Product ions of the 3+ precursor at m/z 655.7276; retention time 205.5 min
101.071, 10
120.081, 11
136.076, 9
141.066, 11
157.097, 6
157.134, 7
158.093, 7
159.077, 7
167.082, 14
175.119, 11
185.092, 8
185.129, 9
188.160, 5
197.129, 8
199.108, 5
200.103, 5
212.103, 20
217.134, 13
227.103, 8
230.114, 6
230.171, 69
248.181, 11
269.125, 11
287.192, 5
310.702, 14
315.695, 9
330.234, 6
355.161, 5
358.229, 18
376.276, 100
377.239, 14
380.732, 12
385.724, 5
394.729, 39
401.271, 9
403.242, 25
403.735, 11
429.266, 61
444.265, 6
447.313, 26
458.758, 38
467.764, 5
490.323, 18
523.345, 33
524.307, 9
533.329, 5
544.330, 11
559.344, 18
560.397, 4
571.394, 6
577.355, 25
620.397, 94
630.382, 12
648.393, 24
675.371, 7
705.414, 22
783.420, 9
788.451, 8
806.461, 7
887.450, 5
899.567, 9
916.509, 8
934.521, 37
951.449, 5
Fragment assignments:
mz,ion
376.28,y1
620.40,y3
230.17,cleaved tag
934.52,b7
523.35,y2
577.36,b3
648.39,b4
705.41,b5
212.10,internal-TQ-H2O
559.34,b3-H2O
490.32,b2
310.70,y3^2
377.24,b1
630.38,b4-H2O
141.07,internal-SA-H2O
120.08,imm. F
101.07,imm. Q
185.13,internal-IA
788.45,b6-H2O
916.51,b7-H2O
197.13,internal-VP
157.13,internal-IA-CO
159.08,internal-SA
806.46,b6
157.10,internal-GV
230.11,internal-TQ
200.10,internal-AAG
Peptide: [+229.1629]-FLSAGTQIAAGVPFK[+229.1629] - high, 99%
Modifications: a TMT 6/10/11-plex tag on the N-terminus and a TMT 6/10/11-plex tag on K15; Mass error: +5.5 ppm; Bond coverage: 10 of 14; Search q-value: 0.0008; Observed mass: 1964.161 Da; Order taken from the database: I8-V12
Probably mixed in: [+229.1629]-TVNMM[+15.9949]ELINNIAK[+229.1629] (3+), giving y2 447.31, b3 544.33, y3 560.40, b4 675.37, b6 951.45

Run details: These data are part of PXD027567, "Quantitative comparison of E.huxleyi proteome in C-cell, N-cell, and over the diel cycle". The analysed material came from Emiliania huxleyi. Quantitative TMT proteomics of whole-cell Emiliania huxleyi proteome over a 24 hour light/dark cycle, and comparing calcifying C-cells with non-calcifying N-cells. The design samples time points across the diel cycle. Digested with trypsin. Precursors were fragmented using HCD; instrument: Q Exactive HF.